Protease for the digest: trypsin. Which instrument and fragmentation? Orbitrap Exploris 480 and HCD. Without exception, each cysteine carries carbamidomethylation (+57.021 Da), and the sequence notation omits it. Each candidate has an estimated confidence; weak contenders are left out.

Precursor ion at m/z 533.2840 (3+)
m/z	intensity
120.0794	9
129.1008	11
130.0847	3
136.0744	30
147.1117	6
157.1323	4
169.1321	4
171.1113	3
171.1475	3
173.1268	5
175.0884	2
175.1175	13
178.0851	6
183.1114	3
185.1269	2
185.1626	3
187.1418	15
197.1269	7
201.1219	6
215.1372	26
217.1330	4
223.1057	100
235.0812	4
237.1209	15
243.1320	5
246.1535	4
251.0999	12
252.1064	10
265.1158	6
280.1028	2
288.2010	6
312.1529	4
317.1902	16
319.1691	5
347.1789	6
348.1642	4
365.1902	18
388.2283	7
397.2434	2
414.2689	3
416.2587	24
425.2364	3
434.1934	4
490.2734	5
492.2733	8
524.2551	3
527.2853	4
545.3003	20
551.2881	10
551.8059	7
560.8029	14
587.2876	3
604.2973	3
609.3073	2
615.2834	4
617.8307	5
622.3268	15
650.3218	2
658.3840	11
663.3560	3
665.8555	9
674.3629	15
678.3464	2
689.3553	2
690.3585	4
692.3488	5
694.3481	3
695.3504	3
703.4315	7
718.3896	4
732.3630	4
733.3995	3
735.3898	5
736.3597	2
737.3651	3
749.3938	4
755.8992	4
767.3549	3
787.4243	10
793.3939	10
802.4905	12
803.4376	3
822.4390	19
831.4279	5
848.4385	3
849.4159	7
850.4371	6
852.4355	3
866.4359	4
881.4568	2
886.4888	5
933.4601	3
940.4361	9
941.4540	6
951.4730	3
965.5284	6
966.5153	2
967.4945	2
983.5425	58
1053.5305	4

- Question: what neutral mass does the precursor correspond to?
  That works out to 1596.830 Da: (m/z − 1.00728) × 3.

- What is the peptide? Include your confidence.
  SYLNHPVEIEVAAR (99%)

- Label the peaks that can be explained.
  - y1, 175.1175
- y2, 246.1535
- y3, 317.1902
- y4, 416.2587
- y5, 545.3003
- y6, 658.3840
- y7, 787.4243
- y8, 886.4888
- y9, 983.5425
- y9(2+), 492.2733
- y10(2+), 560.8029
- y11(2+), 617.8307
- y12(2+), 674.3629
- y13(2+), 755.8992
- b2, 251.0999
- b5, 615.2834
- b8, 940.4361
- b9, 1053.5305
- y5-18, 527.2853
- y9-18, 965.5284
- y9-17, 966.5153
- y10-18(2+), 551.8059
- y11-17(2+), 609.3073
- y12-17(2+), 665.8555
- b7-18, 793.3939
- a2, 223.1057
- a5, 587.2876
- internal PV-28, 169.1321
- internal VA, 171.1113
- internal PV, 197.1269
- internal EI-28, 215.1372
- internal EI, 243.1320
- internal NH, 252.1064
- internal LNH, 365.1902
- imm. Y, 136.0744

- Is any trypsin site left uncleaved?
  The peptide contains none.

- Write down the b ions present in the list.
  b2, b5, b8 and b9.